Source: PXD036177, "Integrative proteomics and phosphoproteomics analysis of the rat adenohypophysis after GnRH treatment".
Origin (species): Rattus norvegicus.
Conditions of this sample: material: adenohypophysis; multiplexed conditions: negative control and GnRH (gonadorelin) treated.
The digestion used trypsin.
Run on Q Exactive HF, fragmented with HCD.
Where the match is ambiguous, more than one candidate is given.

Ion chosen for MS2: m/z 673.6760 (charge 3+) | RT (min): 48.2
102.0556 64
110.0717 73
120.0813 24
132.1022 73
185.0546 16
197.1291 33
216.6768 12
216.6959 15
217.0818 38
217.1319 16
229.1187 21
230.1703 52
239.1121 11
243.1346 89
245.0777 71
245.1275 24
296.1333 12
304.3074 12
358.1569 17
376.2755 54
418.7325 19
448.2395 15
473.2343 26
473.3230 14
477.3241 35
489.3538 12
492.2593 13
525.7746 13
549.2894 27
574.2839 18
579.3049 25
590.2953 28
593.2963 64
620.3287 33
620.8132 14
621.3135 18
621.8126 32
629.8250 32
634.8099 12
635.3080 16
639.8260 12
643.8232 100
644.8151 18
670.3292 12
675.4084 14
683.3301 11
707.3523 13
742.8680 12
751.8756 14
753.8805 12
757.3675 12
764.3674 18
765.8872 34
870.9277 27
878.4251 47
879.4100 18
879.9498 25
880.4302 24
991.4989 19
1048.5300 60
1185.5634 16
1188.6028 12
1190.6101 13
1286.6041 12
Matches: {"(+229.16)-SMTASGNLGHTPFLDEL": "confident"}
Modifications: a TMT 6/10/11-plex tag on the N-terminus
Chemical formula: C85[13C]4H140N21[15N]O29S
Mass error: +4.0 ppm
Matched intensity: 64%
Bond coverage: 13 of 16
From protein: Cytochrome b-c1 complex subunit 2, mitochondrial (Uqcrc2, P32551)
Precursor neutral mass: 2018.006 Da
Residues whose order the peaks leave open: S1-M2, P12-F13, L14-D15
Fragment matches:
102.0556 64 imm. E
110.0717 73 imm. H
120.0813 24 imm. F
132.1022 73 y1+
185.0546 16 unknown
197.1291 33 unknown
216.6768 12 unknown
216.6959 15 unknown
217.0818 38 int DE-CO
217.1319 16 int PF-CO
229.1187 21 int LD
230.1703 52 tag ion
239.1121 11 int HT
243.1346 89 y2-H2O+
245.0777 71 int DE
245.1275 24 int PF
296.1333 12 int GHT
304.3074 12 unknown
358.1569 17 y3-H2O+
376.2755 54 unknown
418.7325 19 unknown
448.2395 15 b2+
473.2343 26 unknown
473.3230 14 unknown
477.3241 35 unknown
489.3538 12 unknown
492.2593 13 unknown
525.7746 13 unknown
549.2894 27 b3+
574.2839 18 unknown
579.3049 25 unknown
590.2953 28 unknown
593.2963 64 b10++
620.3287 33 b4+
620.8132 14 unknown
621.3135 18 unknown
621.8126 32 unknown
629.8250 32 unknown
634.8099 12 b11-H2O++
635.3080 16 b11-NH3++
639.8260 12 unknown
643.8232 100 b11++
644.8151 18 unknown
670.3292 12 unknown
675.4084 14 unknown
683.3301 11 b12-H2O++
707.3523 13 b5+
742.8680 12 unknown
751.8756 14 unknown
753.8805 12 unknown
757.3675 12 b13-NH3++
764.3674 18 b6+
765.8872 34 b13++
870.9277 27 b15-H2O++
878.4251 47 b7+
879.4100 18 unknown
879.9498 25 b15++
880.4302 24 unknown
991.4989 19 b8+
1048.5300 60 b9+
1185.5634 16 unknown
1188.6028 12 unknown
1190.6101 13 unknown
1286.6041 12 unknown